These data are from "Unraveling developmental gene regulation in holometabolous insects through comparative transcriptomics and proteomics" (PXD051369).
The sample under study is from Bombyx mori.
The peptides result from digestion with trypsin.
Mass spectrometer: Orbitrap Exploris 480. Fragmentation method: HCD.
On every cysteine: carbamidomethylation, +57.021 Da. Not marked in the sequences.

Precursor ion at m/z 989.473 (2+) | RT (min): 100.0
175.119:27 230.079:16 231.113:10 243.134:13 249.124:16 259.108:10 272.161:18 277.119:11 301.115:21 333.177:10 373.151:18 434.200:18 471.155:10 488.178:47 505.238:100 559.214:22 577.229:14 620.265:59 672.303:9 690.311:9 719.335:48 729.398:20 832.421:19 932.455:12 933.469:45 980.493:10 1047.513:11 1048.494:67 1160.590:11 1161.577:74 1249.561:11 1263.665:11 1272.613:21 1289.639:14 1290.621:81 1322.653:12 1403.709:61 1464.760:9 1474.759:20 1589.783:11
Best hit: DEGGPISPMHDIPLWADK (0.60)
Identified fragments: 333.177 (y3), 729.398 (y6), 1322.653 (y11), 1249.561 (b12)